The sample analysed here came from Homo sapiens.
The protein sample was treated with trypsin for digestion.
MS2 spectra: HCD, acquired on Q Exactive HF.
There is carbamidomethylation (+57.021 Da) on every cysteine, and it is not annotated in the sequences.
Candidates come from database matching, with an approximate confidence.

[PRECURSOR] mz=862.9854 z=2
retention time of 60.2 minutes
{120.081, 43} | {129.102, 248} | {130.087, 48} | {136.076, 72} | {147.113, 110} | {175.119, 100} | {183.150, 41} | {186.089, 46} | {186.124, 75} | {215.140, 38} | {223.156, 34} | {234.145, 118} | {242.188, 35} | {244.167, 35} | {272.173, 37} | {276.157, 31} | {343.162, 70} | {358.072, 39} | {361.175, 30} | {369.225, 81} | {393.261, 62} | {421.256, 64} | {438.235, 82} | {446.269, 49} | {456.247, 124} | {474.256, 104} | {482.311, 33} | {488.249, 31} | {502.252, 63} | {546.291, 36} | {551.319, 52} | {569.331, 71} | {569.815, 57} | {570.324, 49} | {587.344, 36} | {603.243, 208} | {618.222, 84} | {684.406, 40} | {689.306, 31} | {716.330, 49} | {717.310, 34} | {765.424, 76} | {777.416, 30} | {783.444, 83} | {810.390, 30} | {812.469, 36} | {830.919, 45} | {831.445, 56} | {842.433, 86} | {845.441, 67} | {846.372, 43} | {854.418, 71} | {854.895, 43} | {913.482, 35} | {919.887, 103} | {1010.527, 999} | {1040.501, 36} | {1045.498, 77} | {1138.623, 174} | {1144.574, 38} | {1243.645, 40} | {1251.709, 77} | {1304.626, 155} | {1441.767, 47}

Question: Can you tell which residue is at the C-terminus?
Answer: The residue is arginine (R).

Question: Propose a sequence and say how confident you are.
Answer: TASTLLKPAPSGLPSER
Confidence: 99%
Lower-ranked matches: none

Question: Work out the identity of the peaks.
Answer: 175.119 y1 | 343.162 b4-H2O | 361.175 b4 | 456.247 b5-H2O | 474.256 b5 | 488.249 y4 | 569.331 b6-H2O | 569.815 y11^2 | 587.344 b6 | 812.469 y16^2 | 842.433 y8 | 913.482 y9 | 1010.527 y10 | 1138.623 y11 | 1251.709 y12

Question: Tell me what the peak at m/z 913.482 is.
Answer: The annotation at m/z 913.482 is y9, which stands for the last 9 residues (APSGLPSER), charge 1+.

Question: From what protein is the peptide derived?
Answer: Integrator complex subunit 1 (INTS1, Q8N201), residues 41 to 57.